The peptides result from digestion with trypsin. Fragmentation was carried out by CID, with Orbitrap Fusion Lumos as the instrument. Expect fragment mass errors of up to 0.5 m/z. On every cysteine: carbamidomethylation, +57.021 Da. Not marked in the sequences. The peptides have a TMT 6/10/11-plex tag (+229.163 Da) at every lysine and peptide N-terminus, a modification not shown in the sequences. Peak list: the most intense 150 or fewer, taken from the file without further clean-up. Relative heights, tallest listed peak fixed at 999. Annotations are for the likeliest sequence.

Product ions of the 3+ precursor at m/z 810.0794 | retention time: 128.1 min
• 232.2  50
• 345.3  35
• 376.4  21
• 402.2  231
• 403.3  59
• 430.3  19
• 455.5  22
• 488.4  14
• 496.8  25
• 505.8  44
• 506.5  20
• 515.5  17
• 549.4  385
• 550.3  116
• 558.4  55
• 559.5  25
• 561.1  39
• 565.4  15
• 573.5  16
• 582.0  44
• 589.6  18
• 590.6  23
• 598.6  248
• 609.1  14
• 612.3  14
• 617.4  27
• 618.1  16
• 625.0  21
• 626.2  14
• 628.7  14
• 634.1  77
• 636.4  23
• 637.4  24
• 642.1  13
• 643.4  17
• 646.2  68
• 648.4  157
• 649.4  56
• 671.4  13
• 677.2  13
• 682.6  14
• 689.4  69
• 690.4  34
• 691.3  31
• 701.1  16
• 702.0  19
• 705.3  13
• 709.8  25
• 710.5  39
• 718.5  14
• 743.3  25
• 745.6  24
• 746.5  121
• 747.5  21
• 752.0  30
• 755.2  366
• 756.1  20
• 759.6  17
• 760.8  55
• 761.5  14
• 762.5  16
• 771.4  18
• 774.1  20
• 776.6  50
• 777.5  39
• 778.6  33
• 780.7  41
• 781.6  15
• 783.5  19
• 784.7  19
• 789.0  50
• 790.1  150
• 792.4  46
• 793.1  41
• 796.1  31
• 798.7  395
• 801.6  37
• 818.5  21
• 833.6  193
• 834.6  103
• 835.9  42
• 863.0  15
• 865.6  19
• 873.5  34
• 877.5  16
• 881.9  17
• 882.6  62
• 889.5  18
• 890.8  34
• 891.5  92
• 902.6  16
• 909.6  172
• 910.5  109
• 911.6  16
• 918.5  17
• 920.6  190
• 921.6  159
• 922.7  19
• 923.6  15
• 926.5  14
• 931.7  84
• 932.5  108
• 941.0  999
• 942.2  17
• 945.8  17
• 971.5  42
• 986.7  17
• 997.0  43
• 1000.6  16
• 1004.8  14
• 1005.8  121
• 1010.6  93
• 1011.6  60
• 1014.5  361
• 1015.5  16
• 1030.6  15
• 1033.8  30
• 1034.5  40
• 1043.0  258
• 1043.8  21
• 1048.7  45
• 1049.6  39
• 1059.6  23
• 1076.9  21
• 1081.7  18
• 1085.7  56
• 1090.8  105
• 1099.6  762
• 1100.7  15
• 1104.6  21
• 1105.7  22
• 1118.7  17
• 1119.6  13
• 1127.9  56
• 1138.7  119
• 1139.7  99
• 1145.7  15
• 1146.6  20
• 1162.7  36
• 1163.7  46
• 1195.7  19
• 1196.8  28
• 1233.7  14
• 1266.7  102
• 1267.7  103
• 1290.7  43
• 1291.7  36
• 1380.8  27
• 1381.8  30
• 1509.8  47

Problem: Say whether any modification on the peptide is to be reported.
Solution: No modifications to list.

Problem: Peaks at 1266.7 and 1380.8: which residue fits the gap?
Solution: A gap of 114.1 fits asparagine (N), residue mass 114.0.

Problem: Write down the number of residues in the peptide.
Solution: A total of 21 residues.

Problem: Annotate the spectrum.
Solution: y2 +GR at 232.2, y3 +L at 345.3, y4 +G at 402.2, y5 +F at 549.4, y6 +V at 648.4, y7 +Q at 776.6, y8 +G at 833.6, y9 +S at 920.6, y10 +Q at 1048.7, y11 +N at 1162.7, y11^2 at 582.0, y12^2 +A at 617.4, y13 +G at 1290.7, b3 +SLQ at 558.4, b4 +M at 689.4, b5 +G at 746.5, b6 +Y at 909.6, b7 +T at 1010.6, b8 +Q at 1138.7, b9^2 +G at 598.6, b10 +A at 1266.7, b11 +N at 1380.8, b12^2 +Q at 755.2, b13^2 +S at 798.7, b16^2 +GQV at 941.0, b18^2 +FG at 1043.0, b16-H2O^2 at 931.7, y4+i at 403.3, y5+i at 550.3, b3+i at 559.5, y6+i at 649.4, b4+i at 690.4, b5+i at 747.5, y8+i at 834.6, b6+i at 910.5, b7+i at 1011.6, b8+i at 1139.7, y13+i at 1291.7

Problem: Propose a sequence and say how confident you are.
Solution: SLQMGYTQGANQSGQVFGLGR
Est. probability: 99%

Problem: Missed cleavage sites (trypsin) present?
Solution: None.

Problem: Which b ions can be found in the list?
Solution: b3, b4, b5, b6, b7, b8, b9, b10, b11, b12, b13, b16 and b18.